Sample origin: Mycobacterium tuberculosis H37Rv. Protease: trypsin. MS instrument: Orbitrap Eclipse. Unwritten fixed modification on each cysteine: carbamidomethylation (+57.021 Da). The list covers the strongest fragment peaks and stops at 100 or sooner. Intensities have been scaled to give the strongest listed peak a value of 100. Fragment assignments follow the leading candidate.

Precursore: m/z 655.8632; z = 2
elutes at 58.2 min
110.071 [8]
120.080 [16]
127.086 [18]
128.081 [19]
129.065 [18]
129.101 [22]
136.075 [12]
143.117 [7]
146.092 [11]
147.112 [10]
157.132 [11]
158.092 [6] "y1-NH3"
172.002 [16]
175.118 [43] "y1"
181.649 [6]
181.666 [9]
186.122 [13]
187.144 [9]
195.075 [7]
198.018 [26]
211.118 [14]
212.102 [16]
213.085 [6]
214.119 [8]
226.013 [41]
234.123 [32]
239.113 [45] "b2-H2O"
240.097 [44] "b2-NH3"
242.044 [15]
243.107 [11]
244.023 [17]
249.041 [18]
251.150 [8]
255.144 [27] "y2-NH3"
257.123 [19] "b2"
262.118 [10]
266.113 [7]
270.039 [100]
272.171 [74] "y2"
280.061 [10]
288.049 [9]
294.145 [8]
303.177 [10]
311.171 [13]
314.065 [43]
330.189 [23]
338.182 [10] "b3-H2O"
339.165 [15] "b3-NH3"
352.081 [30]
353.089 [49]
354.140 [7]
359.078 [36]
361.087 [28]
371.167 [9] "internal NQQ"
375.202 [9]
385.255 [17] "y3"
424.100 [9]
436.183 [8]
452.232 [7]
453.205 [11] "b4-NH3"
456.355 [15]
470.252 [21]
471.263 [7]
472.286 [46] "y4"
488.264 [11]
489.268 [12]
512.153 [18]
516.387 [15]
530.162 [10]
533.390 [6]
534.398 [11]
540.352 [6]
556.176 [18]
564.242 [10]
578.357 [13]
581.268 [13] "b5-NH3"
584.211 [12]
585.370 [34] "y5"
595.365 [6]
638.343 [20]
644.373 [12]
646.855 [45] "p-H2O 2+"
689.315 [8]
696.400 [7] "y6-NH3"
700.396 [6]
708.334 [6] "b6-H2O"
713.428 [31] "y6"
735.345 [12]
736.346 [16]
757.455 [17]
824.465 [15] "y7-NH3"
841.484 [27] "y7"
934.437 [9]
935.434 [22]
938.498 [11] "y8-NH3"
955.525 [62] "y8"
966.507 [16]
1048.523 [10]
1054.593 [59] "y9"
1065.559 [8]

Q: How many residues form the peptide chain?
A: Residue count: 11.

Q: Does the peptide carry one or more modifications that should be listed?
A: No, nothing to report.

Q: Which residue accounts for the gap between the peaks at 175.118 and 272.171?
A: Measured gap 97.053 versus residue mass 97.053: a match to proline (P).

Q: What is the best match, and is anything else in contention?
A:
#1 QQVNQQLSIPR - firm

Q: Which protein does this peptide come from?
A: Uncharacterized protein Rv3633 (Rv3633, P9WI89), residues 225 to 235.

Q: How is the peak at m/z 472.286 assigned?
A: You are looking at y4 at m/z 472.286, which corresponds to the last 4 residues (SIPR), charge 1+.

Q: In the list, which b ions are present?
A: b2.

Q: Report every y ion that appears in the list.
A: y1, y2, y3, y4, y5, y6, y7, y8 and y9.